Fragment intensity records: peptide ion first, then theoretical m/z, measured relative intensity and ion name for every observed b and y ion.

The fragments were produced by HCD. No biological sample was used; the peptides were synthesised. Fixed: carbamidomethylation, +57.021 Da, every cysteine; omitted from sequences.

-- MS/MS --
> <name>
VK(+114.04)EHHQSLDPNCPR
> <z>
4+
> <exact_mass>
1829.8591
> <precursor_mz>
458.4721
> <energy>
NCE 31
| MZ | Abund (%) | annotation |
| :-: | :-: | :-: |
| 136.589 | 4 | y2 2+ |
| 175.119 | 13 | y1 |
| 216.605 | 3 | y3 2+ |
| 272.172 | 40 | y2 |
| 320.826 | 4 | b7 3+ |
| 322.153 | 27 | y5 2+ |
| 342.214 | 2 | b2 |
| 373.191 | 1 | b5 2+ |
| 396.863 | 7 | b9 3+ |
| 432.202 | 46 | y3 |
| 437.220 | 11 | b6 2+ |
| 467.229 | 1 | b11 3+ |
| 471.256 | 3 | b3 |
| 480.736 | 27 | b7 2+ |
| 537.278 | 9 | b8 2+ |
| 546.245 | 29 | y4 |
| 594.791 | 100 | b9 2+ |
| 608.315 | 4 | b4 |
| 643.298 | 18 | y5 |
| 700.339 | 6 | b11 2+ |
| 745.374 | 5 | b5 |
| 873.433 | 2 | b6 |
| 960.465 | 2 | b7 |
| 1073.549 | 1 | b8 |
| 1188.576 | 5 | b9 |

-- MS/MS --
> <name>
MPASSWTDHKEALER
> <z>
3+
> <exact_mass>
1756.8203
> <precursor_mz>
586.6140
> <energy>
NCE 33
| MZ | Abund (%) | annotation |
| :-: | :-: | :-: |
| 175.119 | 17 | y1 |
| 229.101 | 6 | b2 |
| 300.138 | 13 | b3 |
| 304.162 | 3 | y2 |
| 373.214 | 6 | y6 2+ |
| 387.170 | 3 | b4 |
| 417.246 | 4 | y3 |
| 441.743 | 44 | y7 2+ |
| 488.283 | 15 | y4 |
| 499.257 | 4 | y8 2+ |
| 549.781 | 11 | y9 2+ |
| 617.325 | 34 | y5 |
| 642.820 | 18 | y10 2+ |
| 686.336 | 25 | y11 2+ |
| 729.852 | 85 | y12 2+ |
| 745.420 | 20 | y6 |
| 765.371 | 100 | y13 2+ |
| 813.897 | 100 | y14 2+ |
| 876.356 | 3 | b8 |
| 882.479 | 19 | y7 |
| 997.506 | 11 | y8 |
| 1098.554 | 12 | y9 |
| 1284.633 | 4 | y10 |
| 1371.665 | 2 | y11 |

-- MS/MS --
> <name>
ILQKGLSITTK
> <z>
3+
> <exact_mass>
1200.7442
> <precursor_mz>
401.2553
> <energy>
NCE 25
| MZ | Abund (%) | annotation |
| :-: | :-: | :-: |
| 147.113 | 8 | y1 |
| 227.175 | 15 | b2 |
| 248.160 | 8 | y2 |
| 275.166 | 1 | y5 2+ |
| 349.208 | 19 | y3 |
| 355.234 | 1 | b3 |
| 424.266 | 17 | y8 2+ |
| 462.292 | 6 | y4 |
| 488.295 | 24 | y9 2+ |
| 528.327 | 1 | b10 2+ |
| 540.350 | 3 | b5 |
| 544.837 | 100 | y10 2+ |
| 549.324 | 19 | y5 |
| 653.434 | 1 | b6 |
| 662.408 | 2 | y6 |
| 719.430 | 26 | y7 |
| 740.466 | 3 | b7 |
| 847.525 | 18 | y8 |

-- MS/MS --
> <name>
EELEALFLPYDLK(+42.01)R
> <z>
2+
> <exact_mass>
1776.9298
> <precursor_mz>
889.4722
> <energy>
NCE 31
| MZ | Abund (%) | annotation |
| :-: | :-: | :-: |
| 175.119 | 5 | y1 |
| 259.092 | 14 | b2 |
| 345.224 | 2 | y2 |
| 372.177 | 10 | b3 |
| 458.309 | 13 | y3 |
| 501.219 | 4 | b4 |
| 572.256 | 10 | b5 |
| 573.336 | 2 | y4 |
| 685.340 | 6 | b6 |
| 736.399 | 2 | y5 |
| 832.409 | 4 | b7 |
| 833.452 | 100 | y6 |
| 946.536 | 42 | y7 |
| 1093.604 | 57 | y8 |
| 1206.688 | 26 | y9 |
| 1277.725 | 18 | y10 |
| 1406.768 | 7 | y11 |
| 1519.852 | 2 | y12 |

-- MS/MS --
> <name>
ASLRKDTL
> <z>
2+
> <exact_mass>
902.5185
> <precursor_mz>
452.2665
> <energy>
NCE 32
| MZ | Abund (%) | annotation |
| :-: | :-: | :-: |
| 132.102 | 39 | y1 |
| 159.076 | 28 | b2 |
| 233.150 | 42 | y2 |
| 316.690 | 4 | y5 2+ |
| 336.195 | 47 | b6 2+ |
| 373.232 | 32 | y6 2+ |
| 386.719 | 57 | b7 2+ |
| 416.748 | 71 | y7 2+ |
| 428.262 | 21 | b4 |
| 476.271 | 11 | y4 |
| 556.357 | 31 | b5 |
| 632.373 | 32 | y5 |
| 671.383 | 100 | b6 |
| 745.457 | 51 | y6 |
| 772.431 | 27 | b7 |
| 832.489 | 46 | y7 |

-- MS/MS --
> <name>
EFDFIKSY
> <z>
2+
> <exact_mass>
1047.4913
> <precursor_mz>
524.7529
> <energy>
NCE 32
| MZ | Abund (%) | annotation |
| :-: | :-: | :-: |
| 182.081 | 34 | y1 |
| 269.113 | 24 | y2 |
| 277.118 | 7 | b2 |
| 329.184 | 3 | y5 2+ |
| 392.145 | 6 | b3 |
| 397.208 | 100 | y3 |
| 510.292 | 45 | y4 |
| 539.214 | 2 | b4 |
| 657.361 | 18 | y5 |
| 772.388 | 29 | y6 |
| 919.456 | 2 | y7 |

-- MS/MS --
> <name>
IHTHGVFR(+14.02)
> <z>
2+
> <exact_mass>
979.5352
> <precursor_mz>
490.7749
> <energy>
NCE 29
| MZ | Abund (%) | annotation |
| :-: | :-: | :-: |
| 189.135 | 16 | y1 |
| 251.150 | 63 | b2 |
| 315.180 | 4 | y5 2+ |
| 352.198 | 17 | b3 |
| 365.703 | 11 | y6 2+ |
| 434.233 | 58 | y7 2+ |
| 492.293 | 21 | y4 |
| 629.352 | 55 | y5 |
| 730.399 | 100 | y6 |